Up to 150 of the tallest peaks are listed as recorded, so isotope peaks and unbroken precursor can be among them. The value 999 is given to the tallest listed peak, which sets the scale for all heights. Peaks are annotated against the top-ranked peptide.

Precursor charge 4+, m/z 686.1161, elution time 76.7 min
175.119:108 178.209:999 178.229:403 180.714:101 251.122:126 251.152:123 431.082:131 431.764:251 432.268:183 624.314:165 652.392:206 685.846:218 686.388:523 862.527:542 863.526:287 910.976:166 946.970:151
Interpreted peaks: y1+ 175.119; y6+ 652.392; y8+ 862.527; y8++ 431.764; b2+ 251.152; b5+ 624.314; y8++ iso1 432.268; y8+ iso1 863.526
Top hit: HLMELNALDK[+114.0429]QEELTPLGVHLAR
Assignment confidence: tentative, 60%
Other candidates: none
Neutral mass: 2740.435 Da

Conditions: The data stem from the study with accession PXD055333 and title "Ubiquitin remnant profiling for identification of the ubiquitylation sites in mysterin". The specimen is from Homo sapiens. Enzyme: trypsin. Precursors were fragmented using HCD; instrument: Orbitrap Fusion Lumos.